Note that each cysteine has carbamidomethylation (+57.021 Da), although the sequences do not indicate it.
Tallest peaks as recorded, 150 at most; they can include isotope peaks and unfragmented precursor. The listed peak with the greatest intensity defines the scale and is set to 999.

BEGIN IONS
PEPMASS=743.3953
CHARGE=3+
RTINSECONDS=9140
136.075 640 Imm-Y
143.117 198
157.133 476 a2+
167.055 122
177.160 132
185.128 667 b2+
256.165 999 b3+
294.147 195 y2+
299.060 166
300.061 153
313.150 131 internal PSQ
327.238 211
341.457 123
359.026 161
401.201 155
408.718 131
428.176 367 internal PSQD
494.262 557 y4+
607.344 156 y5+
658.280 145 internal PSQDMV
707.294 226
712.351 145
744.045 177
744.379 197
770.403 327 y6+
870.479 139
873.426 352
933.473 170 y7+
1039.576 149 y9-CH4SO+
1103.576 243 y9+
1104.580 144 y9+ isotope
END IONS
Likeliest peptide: AIAVPSQDMVLGIYYISLM(ox)K
Match confidence: 0.90
Formula: C102H166N22O29S2; Error: +0.4 ppm; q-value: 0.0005; From protein: DNA-directed RNA polymerase subunit beta' (rpoC, B9L7J7); Location: 502-521

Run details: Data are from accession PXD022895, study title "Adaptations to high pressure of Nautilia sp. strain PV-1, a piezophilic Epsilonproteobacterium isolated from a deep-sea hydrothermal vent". The sample material stems from Nautilia sp. PV-1. Sample conditions: strain: PV-1; material: cells; genome: NZ_CP026530. Protease for the digest: trypsin. Acquisition instrument: Q Exactive HF.